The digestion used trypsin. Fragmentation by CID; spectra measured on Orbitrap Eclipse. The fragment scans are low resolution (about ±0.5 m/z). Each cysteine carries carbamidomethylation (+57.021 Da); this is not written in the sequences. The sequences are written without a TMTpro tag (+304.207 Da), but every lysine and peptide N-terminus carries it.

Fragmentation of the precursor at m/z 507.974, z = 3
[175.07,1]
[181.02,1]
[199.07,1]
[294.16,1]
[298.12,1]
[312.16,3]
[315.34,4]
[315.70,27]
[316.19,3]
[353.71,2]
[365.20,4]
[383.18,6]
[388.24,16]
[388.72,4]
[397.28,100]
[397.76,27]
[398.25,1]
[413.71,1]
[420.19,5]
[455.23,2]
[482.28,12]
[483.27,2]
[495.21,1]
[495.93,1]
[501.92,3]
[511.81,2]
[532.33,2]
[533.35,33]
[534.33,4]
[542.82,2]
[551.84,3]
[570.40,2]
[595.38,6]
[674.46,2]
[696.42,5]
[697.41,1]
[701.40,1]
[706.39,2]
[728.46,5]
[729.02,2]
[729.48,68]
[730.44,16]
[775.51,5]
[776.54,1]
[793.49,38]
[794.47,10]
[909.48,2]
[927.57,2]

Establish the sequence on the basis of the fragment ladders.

At charge 3+, a precursor m/z of 507.974 gives a neutral mass of 1520.900 Da.

y-ion series, C-terminus onward, starting at 19.018 (water plus a proton):
y2 312.16: +293.14 = a gap that could be H + R
y3 383.18: +71.02 = A
y4 482.28: +99.10 = V
y5 595.38: +113.10 = L/I
y6 696.42: +101.04 = T
y7 793.49: +97.07 = P
Final y -> MH+: 728.42 = a gap, left open

Reading from the N-terminal end, the b series starts at a proton (1.007):
b1 420.19: +419.18 = D with the terminal +304.21
b2 533.35: +113.16 = L/I
b4 729.48: +196.13 = a gap that could be P + V
b6 927.57: +198.09 = a gap that could be P + T, or V + V

Sequence with mass gaps: DL[196.13]PTLVA[293.14]. Leu and Ile weigh the same, so both are written L.

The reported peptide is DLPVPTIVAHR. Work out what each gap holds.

196.13 Da is PV, whose residues add up to 196.121.
293.14 Da is HR, whose residues add up to 293.160.
Its calculated mass is 1520.900 Da, and the precursor gives 1520.900.

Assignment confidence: 0.99
Assigned peaks:
y2	312.16
b3 2+	315.70
y3	383.18
y7-H2O 2+	388.24
y7 2+	397.28
b1	420.19
b6-H2O 2+	455.23
y4	482.28
y4 M+1	483.27
b2	533.35
b2 M+1	534.33
y10-H2O 2+	542.82
y10 2+	551.84
b8 2+	570.40
y5	595.38
y6	696.42
y6 M+1	697.41
b4	729.48
b4 M+1	730.44
y7-H2O	775.51
y7-H2O M+1	776.54
y7	793.49
y7 M+1	794.47
b6	927.57